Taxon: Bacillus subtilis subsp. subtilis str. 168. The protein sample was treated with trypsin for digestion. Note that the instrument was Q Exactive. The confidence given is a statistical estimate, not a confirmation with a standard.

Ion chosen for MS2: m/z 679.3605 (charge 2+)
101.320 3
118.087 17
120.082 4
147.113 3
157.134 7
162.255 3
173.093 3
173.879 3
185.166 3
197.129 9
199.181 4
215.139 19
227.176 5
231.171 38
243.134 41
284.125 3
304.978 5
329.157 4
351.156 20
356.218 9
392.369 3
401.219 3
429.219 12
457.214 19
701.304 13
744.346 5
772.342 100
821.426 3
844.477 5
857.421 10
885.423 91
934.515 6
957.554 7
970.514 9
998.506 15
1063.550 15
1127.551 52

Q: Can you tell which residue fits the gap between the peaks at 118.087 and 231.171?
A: Between the peaks lies a gap of 113.084, matching leucine or isoleucine (L/I), for which the residue mass is 113.084.

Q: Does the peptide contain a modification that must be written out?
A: The answer is yes: oxidation on M7.

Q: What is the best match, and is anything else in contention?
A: RGDGAPM[Oxidation]AIIELV
Reliability: 0.99

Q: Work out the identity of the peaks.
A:
m/z 118.087: y1
m/z 231.171: y2
m/z 329.157: b3
m/z 457.214: b5
m/z 701.304: b7
m/z 351.156: b7^2
m/z 772.342: b8
m/z 885.423: b9
m/z 998.506: b10
m/z 1127.551: b11
m/z 821.426: b9-CH4SO
m/z 934.515: b10-CH4SO
m/z 1063.550: b11-CH4SO
m/z 429.219: a5
m/z 744.346: a8
m/z 970.514: a10
m/z 199.181: internal-II-CO
m/z 215.139: internal-IE-CO
m/z 227.176: internal-II
m/z 243.134: internal-IE
m/z 356.218: internal-IIE

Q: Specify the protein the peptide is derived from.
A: Large ribosomal subunit protein bL17 (rplQ, P20277), residues 108 to 120.

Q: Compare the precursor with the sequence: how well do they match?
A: Taking 679.3608 as the calculated m/z, the error equals -0.5 ppm.

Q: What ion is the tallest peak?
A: The signal at m/z 772.342 is annotated b8: the first 8 residues (RGDGAPMA), charge 1+.

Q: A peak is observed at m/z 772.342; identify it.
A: m/z 772.342 is labelled b8, which refers to the first 8 residues (RGDGAPMA), charge 1+.